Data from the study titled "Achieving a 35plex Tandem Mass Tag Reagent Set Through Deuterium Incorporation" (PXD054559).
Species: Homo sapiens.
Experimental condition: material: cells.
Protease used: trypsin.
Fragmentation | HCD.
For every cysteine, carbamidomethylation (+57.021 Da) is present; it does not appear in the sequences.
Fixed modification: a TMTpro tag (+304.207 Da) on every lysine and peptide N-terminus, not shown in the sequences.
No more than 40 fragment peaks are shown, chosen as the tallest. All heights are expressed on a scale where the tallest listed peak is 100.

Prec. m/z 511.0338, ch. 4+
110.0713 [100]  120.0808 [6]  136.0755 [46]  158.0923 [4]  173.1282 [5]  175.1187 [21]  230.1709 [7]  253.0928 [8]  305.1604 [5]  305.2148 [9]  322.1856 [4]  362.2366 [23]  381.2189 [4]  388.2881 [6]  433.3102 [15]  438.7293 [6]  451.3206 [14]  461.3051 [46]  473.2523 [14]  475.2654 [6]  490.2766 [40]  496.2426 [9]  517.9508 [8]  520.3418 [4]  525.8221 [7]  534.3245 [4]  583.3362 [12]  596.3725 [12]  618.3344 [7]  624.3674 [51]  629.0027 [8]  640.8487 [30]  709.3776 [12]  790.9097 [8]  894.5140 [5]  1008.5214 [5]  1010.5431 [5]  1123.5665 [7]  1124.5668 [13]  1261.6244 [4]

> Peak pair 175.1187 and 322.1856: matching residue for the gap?
Gap 147.0669: phenylalanine (F), residue mass 147.0684.

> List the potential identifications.
#1 GVYHDDKQPAFR: 0.99

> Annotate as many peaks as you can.
y1 at 175.1187, y2 at 322.1856, y4 at 490.2766, y5 at 618.3344, y6^2 at 525.8221, y7^2 at 583.3362, y8^2 at 640.8487, y9^2 at 709.3776, y9^3 at 473.2523, y10^2 at 790.9097, b1 at 362.2366, b2 at 461.3051, b3 at 624.3674, b4^2 at 381.2189, b5^2 at 438.7293, b6^2 at 496.2426, b7^3 at 475.2654, b8^3 at 517.9508, y1-NH3 at 158.0923, y2-NH3 at 305.1604, a2 at 433.3102, a3 at 596.3725, int(HD) at 253.0928, imm H at 110.0713, imm F at 120.0808, imm Y at 136.0755, tag ion at 305.2148